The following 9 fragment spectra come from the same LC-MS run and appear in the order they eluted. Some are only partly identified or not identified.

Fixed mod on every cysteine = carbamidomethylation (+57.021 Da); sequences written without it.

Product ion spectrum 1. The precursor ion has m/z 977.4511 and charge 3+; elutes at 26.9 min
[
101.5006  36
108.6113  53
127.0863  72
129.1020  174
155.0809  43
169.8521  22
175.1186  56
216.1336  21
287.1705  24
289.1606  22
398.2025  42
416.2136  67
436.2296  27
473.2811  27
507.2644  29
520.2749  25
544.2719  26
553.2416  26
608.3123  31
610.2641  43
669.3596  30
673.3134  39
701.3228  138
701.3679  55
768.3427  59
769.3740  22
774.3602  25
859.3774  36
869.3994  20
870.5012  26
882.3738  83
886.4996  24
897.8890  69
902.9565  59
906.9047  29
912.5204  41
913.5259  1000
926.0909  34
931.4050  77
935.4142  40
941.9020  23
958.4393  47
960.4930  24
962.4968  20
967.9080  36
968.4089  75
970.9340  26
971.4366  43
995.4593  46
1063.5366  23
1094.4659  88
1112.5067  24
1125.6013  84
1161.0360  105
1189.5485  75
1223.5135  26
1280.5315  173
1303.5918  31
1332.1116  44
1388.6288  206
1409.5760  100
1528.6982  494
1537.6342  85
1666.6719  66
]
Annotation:
127.0863 a2
155.0809 b2
175.1186 y1
553.2416 b6
610.2641 b7
906.9047 y19(2+)
926.0909 y30(3+)
935.4142 y20(2+)
958.4393 y31(3+)
970.9340 y21(2+)
971.4366 parent-H2O(3+)
1112.5067 y24(2+)
1161.0360 y25(2+)
1189.5485 y26(2+)
1303.5918 y28(2+)
1332.1116 y29(2+)
1388.6288 y30(2+)
First choice: GPP(+15.99)GPMGPP(+15.99)GLAGPP(+15.99)GESGREGAP(+15.99)GAEGSP(+15.99)GR - very low, 25%; GPP(+15.99)GPMGPP(+15.99)GLAGP(+15.99)P(+15.99)GESGREGAP(+15.99)GAEGSPGR - very low, 10%
The fragments leave the site open.

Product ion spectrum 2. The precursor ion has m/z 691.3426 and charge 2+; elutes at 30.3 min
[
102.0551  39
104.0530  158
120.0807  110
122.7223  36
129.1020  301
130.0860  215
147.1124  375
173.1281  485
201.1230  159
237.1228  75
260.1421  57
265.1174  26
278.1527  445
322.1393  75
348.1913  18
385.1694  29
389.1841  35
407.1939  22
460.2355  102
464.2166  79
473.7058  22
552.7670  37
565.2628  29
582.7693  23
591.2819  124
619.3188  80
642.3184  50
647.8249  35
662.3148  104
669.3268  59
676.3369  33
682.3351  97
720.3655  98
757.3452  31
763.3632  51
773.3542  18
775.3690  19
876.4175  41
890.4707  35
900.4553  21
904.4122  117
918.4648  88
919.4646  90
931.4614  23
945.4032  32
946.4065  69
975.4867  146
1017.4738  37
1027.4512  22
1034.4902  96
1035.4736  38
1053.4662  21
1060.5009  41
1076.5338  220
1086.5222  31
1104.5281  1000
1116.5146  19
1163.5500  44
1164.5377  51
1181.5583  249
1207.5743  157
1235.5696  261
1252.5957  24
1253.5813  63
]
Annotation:
102.0551 imm E
104.0530 imm M
120.0807 imm F
129.1020 y1-H2O
130.0860 y1-NH3
147.1124 y1
173.1281 a2
201.1230 b2
260.1421 y2-H2O
278.1527 y2
348.1913 b3
385.1694 internal-PTGE
389.1841 y3-H2O
407.1939 y3
460.2355 y8(2+)
464.2166 y4
552.7670 b10(2+)
565.2628 y5
582.7693 y10-NH3(2+)
591.2819 y10(2+)
619.3188 b5
647.8249 y11(2+)
662.3148 y6
682.3351 parent-H2O(2+)
720.3655 b6
763.3632 y7
890.4707 a8
900.4553 b8-H2O
918.4648 b8
919.4646 y8
975.4867 b9
1034.4902 y9
1076.5338 a10
1086.5222 b10-H2O
1104.5281 b10
1163.5500 y10-H2O
1164.5377 y10-NH3
1181.5583 y10
1207.5743 a11
1235.5696 b11
First choice: SLFDRTPTGEMK - high, 99%
Specificity: one end was not made by the enzyme
Residues the ladder does not order: none

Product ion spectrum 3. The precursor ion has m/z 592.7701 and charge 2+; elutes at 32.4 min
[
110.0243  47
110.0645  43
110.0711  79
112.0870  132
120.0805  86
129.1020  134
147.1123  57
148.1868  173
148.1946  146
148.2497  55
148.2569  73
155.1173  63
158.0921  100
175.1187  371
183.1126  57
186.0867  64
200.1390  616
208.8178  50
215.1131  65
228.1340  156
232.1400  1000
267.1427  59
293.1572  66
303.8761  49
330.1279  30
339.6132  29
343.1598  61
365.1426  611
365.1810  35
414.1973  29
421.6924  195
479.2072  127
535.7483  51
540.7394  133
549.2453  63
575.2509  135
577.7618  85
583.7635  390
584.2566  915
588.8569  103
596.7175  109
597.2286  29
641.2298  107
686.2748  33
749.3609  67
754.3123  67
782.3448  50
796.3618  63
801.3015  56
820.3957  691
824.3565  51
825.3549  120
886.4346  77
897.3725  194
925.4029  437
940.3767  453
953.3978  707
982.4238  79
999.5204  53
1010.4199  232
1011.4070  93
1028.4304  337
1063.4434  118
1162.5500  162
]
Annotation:
112.0870 imm R-NH3
158.0921 y1-NH3
175.1187 y1
200.1390 a2
215.1131 y2-NH3
228.1340 b2
232.1400 y2
365.1426 b3
479.2072 y9(2+)
535.7483 y10(2+)
549.2453 y5
583.7635 parent-H2O(2+)
584.2566 parent-NH3(2+)
749.3609 y7
796.3618 a8
820.3957 y8
824.3565 b8
925.4029 a9
940.3767 y9-NH3
953.3978 b9
982.4238 a10
1010.4199 b10
First choice: NIDALSGMEGR plus a sodium ion in place of a proton (+21.982 Da), site not determined - fairly high, 90%

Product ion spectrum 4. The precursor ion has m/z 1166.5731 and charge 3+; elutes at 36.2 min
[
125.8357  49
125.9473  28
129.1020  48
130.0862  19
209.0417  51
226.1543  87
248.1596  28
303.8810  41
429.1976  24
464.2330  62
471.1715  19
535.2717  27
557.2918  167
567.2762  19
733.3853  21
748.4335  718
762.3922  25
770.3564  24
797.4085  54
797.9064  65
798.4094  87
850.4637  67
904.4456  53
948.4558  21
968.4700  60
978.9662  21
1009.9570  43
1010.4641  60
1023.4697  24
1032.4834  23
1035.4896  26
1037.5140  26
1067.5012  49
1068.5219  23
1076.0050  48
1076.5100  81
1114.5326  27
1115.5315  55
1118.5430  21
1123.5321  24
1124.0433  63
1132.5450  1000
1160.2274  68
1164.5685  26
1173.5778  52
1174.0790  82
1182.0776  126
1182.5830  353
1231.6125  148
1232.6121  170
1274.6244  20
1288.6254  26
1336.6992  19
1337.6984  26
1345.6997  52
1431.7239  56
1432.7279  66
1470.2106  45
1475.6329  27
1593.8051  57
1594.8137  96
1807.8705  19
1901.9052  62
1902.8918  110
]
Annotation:
129.1020 y1-H2O
130.0862 y1-NH3
226.1543 b2
248.1596 y2
429.1976 internal-PTET
464.2330 y4
471.1715 internal-EPDE
535.2717 y5
557.2918 b5
733.3853 b7-H2O
762.3922 y7
797.4085 b14(2+)
797.9064 b14(2+)+i
798.4094 b14(2+)+2i
850.4637 b8
948.4558 y9
1032.4834 b18(2+)
1035.4896 y10
1067.5012 b19-NH3(2+)
1076.0050 b19(2+)
1076.5100 b19(2+)+i
1114.5326 y11-H2O
1115.5315 y11-H2O+i
1123.5321 b20-H2O(2+)
1124.0433 b20-NH3(2+)
1132.5450 y11
1173.5778 b21-NH3(2+)
1174.0790 b21-NH3(2+)+i
1182.0776 b21(2+)
1182.5830 b21(2+)+i
1231.6125 y12
1232.6121 y12+i
1336.6992 b12
1337.6984 b12+i
1431.7239 y14
1432.7279 y14+i
1593.8051 b14
1594.8137 b14+i
1901.9052 y18
First choice: KPTETPPVKETQQEPDEESLVPSGENLASETK picked at isotope +3 - fairly high, 90%
Residues the ladder does not order: K1-P2, T3-T5, P6-V8, K9-Q12, Q13-E14, P15-E18, G24-E25, N26-L27, S29-E30, T31-K32

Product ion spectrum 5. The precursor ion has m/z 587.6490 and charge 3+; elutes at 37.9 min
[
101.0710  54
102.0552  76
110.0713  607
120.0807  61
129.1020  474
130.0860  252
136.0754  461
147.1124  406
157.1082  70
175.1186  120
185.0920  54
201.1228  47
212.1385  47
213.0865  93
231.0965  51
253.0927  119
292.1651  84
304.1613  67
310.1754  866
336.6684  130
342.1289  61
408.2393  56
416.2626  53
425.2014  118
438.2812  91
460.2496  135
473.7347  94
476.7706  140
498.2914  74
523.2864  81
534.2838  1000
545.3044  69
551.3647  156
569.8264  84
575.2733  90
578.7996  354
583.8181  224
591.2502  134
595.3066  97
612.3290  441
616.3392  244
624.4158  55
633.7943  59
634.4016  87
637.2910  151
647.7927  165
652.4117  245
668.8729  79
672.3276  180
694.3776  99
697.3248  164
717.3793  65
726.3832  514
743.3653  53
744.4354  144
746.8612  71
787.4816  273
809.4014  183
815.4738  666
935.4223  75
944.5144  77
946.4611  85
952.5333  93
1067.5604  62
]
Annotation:
110.0713 imm H
129.1020 y1-H2O
130.0860 y1-NH3
136.0754 imm Y
147.1124 y1
253.0927 internal-HD
292.1651 y2-H2O
310.1754 y2
408.2393 b7(2+)
425.2014 y3
438.2812 b4
473.7347 y8(2+)
476.7706 b8(2+)
534.2838 b9(2+)
551.3647 b5
583.8181 b10(2+)
595.3066 y5
612.3290 b11(2+)
624.4158 a6
634.4016 b6-H2O
652.4117 b6
668.8729 b12(2+)
694.3776 y6
717.3793 b13-H2O(2+)
726.3832 b13(2+)
787.4816 a7
809.4014 y7
815.4738 b7
946.4611 y8
952.5333 b8
1067.5604 b9
First choice: RPAILTYHDVGLN(+0.98)YK - high, 99%
Residues the ladder does not order: R1-I4

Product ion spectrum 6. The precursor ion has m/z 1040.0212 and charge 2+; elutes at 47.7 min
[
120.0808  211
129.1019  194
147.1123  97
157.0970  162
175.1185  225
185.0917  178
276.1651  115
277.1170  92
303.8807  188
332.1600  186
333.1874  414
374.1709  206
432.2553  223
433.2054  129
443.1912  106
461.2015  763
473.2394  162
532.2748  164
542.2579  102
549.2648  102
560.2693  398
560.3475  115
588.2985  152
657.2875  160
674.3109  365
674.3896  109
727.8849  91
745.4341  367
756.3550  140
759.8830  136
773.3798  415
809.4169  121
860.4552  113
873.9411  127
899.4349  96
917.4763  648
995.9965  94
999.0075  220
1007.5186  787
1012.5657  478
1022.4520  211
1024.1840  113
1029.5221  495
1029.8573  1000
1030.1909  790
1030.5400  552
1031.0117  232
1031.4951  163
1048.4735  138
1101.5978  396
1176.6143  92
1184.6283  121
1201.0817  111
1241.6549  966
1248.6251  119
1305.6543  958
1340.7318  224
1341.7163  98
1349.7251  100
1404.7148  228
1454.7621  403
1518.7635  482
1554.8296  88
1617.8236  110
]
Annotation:
120.0808 imm F
157.0970 a2
175.1185 y1
185.0917 b2
277.1170 internal-FE
332.1600 b3
333.1874 y3
374.1709 internal-PFE
432.2553 y4
433.2054 a4
443.1912 b4-H2O
461.2015 b4
473.2394 internal-PFEV
532.2748 a5
542.2579 b5-H2O
560.2693 b5
560.3475 y5
657.2875 b6-NH3
674.3109 b6
674.3896 y6
727.8849 y15-CH4SO(2+)
745.4341 y7
756.3550 b7-NH3
759.8830 y15(2+)
773.3798 b7
809.4169 y16(2+)
860.4552 y8
873.9411 y17(2+)
917.4763 y9
995.9965 y19(2+)
1007.5186 parent-CH4SO(2+)
1031.0117 parent-NH3(2+)
1048.4735 b10
1101.5978 y11
1184.6283 y12-CH4SO
1241.6549 y13-CH4SO
1248.6251 y12
1305.6543 y13
1340.7318 y14-CH4SO
1404.7148 y14
1454.7621 y15-CH4SO
1518.7635 y15
1617.8236 y16
First choice: SPFEVNVGM(+15.99)ALGDANKVSAR picked at isotope +1 - high, 99%
Residues the ladder does not order: S18-A19

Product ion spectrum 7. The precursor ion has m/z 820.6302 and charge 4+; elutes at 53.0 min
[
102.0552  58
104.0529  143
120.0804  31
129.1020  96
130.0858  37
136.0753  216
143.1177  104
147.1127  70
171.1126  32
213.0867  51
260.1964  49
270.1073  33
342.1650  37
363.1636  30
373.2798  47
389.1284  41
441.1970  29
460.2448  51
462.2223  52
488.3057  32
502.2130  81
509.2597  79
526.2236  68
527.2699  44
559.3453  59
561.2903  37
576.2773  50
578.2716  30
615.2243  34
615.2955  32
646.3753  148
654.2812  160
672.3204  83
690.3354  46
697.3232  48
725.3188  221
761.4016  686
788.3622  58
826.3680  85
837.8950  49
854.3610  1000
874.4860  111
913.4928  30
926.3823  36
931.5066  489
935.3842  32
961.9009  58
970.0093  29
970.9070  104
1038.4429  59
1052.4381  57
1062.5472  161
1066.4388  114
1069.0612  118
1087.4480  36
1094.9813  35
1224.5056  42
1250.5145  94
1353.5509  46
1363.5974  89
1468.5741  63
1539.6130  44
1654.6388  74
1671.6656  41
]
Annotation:
102.0552 imm E
104.0529 imm M
129.1020 y1-H2O
130.0858 y1-NH3
136.0753 imm Y
147.1127 y1
260.1964 y2
270.1073 internal-PDG
363.1636 b6(2+)
526.2236 b4
654.2812 b5
697.3232 a6
725.3188 b6
826.3680 a7
854.3610 b7
1038.4429 a9
1066.4388 b9
1224.5056 b11
1353.5509 b12
First choice: Q(-17.03)REEQAEPDGTEVADKAGYLM(+15.99)GLNSAEMLK - very low, 20%; QREEQ(-17.03)AEPDGTEVADKAGYLM(+15.99)GLNSAEMLK - very low, 10%; Q(-17.03)REEQAEPDGTEVADKAGYLMGLNSAEM(+15.99)LK - very low, 5%
The fragments leave the site open.

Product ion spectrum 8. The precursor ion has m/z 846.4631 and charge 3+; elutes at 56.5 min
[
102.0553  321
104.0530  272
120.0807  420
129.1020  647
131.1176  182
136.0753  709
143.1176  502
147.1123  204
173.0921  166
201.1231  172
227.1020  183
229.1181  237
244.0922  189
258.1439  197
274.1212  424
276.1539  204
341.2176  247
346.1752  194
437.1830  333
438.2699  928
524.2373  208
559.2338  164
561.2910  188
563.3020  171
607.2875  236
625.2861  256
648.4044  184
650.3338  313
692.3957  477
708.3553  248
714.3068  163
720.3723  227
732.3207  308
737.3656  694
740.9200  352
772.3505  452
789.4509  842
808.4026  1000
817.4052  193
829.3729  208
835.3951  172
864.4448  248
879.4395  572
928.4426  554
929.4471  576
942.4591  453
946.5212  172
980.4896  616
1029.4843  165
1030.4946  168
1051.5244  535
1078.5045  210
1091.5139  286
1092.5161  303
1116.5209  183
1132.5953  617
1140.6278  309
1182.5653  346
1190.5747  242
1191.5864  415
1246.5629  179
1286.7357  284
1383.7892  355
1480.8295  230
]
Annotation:
102.0553 imm E
104.0530 imm M
129.1020 y1-H2O
147.1123 y1
341.2176 y3
438.2699 y4
648.4044 y6
692.3957 y13(2+)
714.3068 b7-H2O
732.3207 b7
740.9200 y14(2+)
829.3729 b8
942.4591 b9
1286.7357 y12
1383.7892 y13
1480.8295 y14
First choice: MATAEDLPLP(+15.99)PPPALEDLPLPPPK picked at isotope +2 - medium, 65%; MATAEDLP(+15.99)LPPPPALEDLPLPPPK picked at isotope +2 - very low, 20%
The fragments leave the site open.

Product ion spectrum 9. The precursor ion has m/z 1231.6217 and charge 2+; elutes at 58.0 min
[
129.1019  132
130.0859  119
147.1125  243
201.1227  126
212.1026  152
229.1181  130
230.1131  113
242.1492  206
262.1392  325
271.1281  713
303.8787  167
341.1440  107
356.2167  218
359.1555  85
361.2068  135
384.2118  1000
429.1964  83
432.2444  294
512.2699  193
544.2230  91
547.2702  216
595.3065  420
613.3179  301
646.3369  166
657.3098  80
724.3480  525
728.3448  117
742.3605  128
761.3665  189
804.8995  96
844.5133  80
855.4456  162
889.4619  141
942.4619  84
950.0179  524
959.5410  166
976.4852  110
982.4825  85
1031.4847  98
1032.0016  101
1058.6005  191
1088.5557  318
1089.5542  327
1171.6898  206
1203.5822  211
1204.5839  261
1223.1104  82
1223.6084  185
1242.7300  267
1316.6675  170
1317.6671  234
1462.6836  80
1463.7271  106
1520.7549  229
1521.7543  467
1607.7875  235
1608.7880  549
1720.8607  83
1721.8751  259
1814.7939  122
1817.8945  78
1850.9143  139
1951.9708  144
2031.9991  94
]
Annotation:
129.1019 y1-H2O
130.0859 y1-NH3
147.1125 y1
201.1227 internal-LS
212.1026 internal-QT-H2O
229.1181 internal-LD
230.1131 internal-QT
242.1492 internal-LQ
262.1392 y2
271.1281 b2
341.1440 internal-QTE-H2O
356.2167 a3
359.1555 internal-QTE
361.2068 y3
384.2118 b3
432.2444 y4
512.2699 b4
547.2702 y5
595.3065 b5-H2O
613.3179 b5
646.3369 y6
724.3480 b6-H2O
742.3605 b6
761.3665 y7
855.4456 b7
889.4619 y8
1088.5557 y10
1089.5542 y10+i
1203.5822 y11
1204.5839 y11+i
1223.1104 parent-NH3(2+)
1223.6084 parent-NH3(2+)+i
1316.6675 y12
1317.6671 y12+i
1463.7271 y13
1520.7549 y14
1607.7875 y15
1720.8607 y16
First choice: (+27.99)-ELLQTELSGFLDAQKDVDAVDK - fairly high, 90%
Residues the ladder does not order: E1-L2, A13-Q14

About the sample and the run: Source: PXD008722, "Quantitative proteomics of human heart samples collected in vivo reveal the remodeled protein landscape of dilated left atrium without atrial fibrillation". The sample comes from Homo sapiens. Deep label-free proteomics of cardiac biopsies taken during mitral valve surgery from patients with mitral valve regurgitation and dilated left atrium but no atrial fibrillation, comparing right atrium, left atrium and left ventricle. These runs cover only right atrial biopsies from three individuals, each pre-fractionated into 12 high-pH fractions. Recorded for this sample: material: right atrium biopsy; clinical group: mitral valve regurgitation; fraction: 12. The protease used was trypsin. Acquisition details: instrument Q Exactive, fragmentation HCD.